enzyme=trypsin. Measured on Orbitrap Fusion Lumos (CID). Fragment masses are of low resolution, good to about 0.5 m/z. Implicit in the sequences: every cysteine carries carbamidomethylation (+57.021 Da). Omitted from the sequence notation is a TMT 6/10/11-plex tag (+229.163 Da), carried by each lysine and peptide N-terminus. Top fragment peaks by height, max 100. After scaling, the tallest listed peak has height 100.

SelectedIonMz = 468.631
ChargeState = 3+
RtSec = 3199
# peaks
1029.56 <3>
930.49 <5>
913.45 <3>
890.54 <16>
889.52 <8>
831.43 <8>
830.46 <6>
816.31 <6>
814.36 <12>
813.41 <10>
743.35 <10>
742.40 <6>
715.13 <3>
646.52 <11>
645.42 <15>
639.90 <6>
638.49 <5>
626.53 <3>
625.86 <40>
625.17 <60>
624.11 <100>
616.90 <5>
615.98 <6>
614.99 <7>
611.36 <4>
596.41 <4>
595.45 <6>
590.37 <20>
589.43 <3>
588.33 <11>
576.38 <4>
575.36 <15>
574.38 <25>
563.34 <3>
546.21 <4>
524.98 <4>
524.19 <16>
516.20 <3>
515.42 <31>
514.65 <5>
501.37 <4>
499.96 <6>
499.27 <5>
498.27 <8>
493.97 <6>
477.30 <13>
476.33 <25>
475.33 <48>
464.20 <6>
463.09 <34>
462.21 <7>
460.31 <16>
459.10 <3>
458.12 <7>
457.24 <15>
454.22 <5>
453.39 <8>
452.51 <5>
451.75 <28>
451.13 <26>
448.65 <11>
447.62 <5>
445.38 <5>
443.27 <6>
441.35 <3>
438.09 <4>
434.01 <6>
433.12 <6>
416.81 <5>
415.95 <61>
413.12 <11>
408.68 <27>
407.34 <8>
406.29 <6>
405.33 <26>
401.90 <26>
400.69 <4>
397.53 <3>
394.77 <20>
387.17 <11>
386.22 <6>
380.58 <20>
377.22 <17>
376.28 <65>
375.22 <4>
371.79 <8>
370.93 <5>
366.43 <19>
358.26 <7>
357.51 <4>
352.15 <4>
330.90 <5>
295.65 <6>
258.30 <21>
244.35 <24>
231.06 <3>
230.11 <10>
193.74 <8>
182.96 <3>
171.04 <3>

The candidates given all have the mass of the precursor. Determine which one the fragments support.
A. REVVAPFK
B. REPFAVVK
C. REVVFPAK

Option B, REPFAVVK. Matches (b and y ions) = 10 for A, 14 for B and 10 for C.

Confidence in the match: 99%
Annotation: 376.28 = y1, 475.33 = y2, 574.38 = y3, 645.42 = y4, 889.52 = y6, 445.38 = y6++, 386.22 = b1, 193.74 = b1++, 258.30 = b2++, 380.58 = b4++, 830.46 = b5, 415.95 = b5++, 377.22 = y1 isotope